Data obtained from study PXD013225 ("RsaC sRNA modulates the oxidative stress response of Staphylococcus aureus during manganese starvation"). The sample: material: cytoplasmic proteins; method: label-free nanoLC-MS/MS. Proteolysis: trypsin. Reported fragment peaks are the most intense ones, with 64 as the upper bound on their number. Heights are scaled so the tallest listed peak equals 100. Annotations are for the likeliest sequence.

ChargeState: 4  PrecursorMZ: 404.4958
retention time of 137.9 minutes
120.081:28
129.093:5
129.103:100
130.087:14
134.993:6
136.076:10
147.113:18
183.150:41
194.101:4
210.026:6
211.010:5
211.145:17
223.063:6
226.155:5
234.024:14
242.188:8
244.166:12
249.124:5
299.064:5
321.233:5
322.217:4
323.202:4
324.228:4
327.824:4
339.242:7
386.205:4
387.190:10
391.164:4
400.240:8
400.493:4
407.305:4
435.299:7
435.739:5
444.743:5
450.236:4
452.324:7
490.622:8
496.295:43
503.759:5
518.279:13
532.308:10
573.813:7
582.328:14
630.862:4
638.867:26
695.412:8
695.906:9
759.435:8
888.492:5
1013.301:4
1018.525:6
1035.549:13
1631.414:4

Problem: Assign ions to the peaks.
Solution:
y1-18: 129.103
y12^3: 496.295
int. PI-28: 183.150
imm F: 120.081
y10^2: 638.867
y1: 147.113
int. PI: 211.145
y9^2: 582.328
y1-17: 130.087
y8: 1035.549
y8^2: 518.279
y4: 532.308
y3-17: 387.190
y6: 759.435
int. LK: 242.188
parent-17^4: 400.240
y11^2: 695.412
b4-17: 435.299
y9-17^2: 573.813
b3: 339.242
b4: 452.324
y8-17: 1018.525
y7^2: 444.743
b2: 226.155
y7: 888.492
y7-18^2: 435.739
b3-18: 321.233
y5^2: 323.202
int. FEN: 391.164
parent-17^4+i: 400.493
y3-18: 386.205
int. PIL: 324.228
y3-17^2: 194.101
b3-17: 322.217

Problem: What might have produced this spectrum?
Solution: KPILKFENLKQEK (confidence 99%)

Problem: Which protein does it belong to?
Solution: Probable glycine dehydrogenase (decarboxylating) subunit 2 (gcvPB, P64219), residues 478 to 490.